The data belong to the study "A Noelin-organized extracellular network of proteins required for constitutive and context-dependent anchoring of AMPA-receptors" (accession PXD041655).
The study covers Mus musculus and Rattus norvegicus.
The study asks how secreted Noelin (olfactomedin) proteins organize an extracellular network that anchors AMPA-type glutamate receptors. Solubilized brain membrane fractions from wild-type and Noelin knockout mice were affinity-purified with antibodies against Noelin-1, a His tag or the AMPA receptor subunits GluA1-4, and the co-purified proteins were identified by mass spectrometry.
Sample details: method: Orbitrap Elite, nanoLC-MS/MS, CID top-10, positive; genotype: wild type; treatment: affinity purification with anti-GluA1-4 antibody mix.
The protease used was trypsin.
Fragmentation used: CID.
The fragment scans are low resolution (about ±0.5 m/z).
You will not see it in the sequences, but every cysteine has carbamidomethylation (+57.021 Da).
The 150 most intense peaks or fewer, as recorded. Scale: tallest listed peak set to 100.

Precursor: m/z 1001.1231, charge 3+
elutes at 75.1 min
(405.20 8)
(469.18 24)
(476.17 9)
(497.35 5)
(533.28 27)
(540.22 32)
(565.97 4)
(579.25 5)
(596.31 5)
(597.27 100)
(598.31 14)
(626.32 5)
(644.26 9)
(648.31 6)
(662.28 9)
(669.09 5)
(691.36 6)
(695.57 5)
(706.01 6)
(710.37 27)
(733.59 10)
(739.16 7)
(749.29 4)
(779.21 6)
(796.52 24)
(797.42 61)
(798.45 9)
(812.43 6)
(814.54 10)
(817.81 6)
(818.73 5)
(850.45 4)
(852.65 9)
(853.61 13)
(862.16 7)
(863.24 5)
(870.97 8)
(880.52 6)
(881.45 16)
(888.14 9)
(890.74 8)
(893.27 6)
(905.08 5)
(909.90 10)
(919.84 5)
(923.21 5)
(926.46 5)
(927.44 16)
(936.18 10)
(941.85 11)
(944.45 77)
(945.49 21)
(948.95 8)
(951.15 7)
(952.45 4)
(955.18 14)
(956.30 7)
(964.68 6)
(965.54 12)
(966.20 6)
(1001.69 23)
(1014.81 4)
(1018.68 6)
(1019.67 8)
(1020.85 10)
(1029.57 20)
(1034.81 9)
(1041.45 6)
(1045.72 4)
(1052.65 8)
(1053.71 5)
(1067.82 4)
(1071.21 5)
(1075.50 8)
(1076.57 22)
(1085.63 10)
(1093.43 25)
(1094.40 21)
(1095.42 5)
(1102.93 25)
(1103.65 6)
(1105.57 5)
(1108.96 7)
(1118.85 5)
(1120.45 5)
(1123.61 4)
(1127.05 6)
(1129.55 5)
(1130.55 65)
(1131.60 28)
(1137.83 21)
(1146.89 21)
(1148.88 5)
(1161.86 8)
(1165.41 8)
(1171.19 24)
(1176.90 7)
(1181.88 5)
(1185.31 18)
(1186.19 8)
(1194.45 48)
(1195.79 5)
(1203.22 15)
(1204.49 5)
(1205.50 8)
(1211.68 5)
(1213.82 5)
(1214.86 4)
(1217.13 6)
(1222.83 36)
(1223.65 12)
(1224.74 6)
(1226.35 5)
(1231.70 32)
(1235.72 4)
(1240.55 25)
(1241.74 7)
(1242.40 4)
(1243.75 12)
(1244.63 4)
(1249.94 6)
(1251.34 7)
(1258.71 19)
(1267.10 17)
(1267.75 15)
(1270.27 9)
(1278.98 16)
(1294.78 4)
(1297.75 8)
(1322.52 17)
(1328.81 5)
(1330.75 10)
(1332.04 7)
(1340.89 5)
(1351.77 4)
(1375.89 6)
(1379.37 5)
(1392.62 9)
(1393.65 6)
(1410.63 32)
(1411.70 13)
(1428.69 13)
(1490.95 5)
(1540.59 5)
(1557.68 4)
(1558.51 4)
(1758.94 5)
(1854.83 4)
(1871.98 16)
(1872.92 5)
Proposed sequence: ETQSSESTNEFGIFNSLWFSLGAFM[+15.9949]R, 0.99
Mods: oxidation on M25; Chemical formula: C134H193N33O44S; Monoisotopic mass: 3000.3600 Da; Explained intensity: 57%; Bonds covered: 20 of 25; Protein: Glutamate receptor (Gria2, Q4LG64); Observed mass: 3000.347 Da; Order not fixed by the main ion series: E1-Q3, G12-I13, F24-R26
Ion assignments: 469.18: y3, 533.28: b5, 540.22: y4, 579.25: y5-H2O, 597.27: y5, 598.31: y5 13C, 644.26: b6-H2O, 662.28: b6, 710.37: y6, 749.29: b7, 796.52: y13 2+, 797.42: y7, 798.45: y7 13C, 850.45: b8, 881.45: y15 2+, 926.46: y8-H2O, 927.44: y8-NH3 or b17-H2O 2+, 944.45: y8, 945.49: y8 13C, 955.18: y16 2+, 1019.67: y17 2+, 1029.57: b18 2+, 1076.57: y18 2+, 1093.43: b10, 1094.40: b10 13C, 1102.93: b19 2+, 1127.05: y19 2+, 1130.55: y9, 1131.60: y9 13C, 1146.89: b20 2+, 1203.22: b21 2+, 1222.83: b22-H2O 2+, 1231.70: b22 2+, 1240.55: b11, 1241.74: b11 13C, 1243.75: y10, 1244.63: y10 13C, 1267.10: b23 2+, 1278.98: y22 2+, 1322.52: y23 2+, 1330.75: y11, 1392.62: b13-H2O, 1393.65: b13-H2O 13C, 1410.63: b13, 1411.70: b13 13C, 1557.68: b14, 1558.51: b14 13C, 1871.98: b17, 1872.92: b17 13C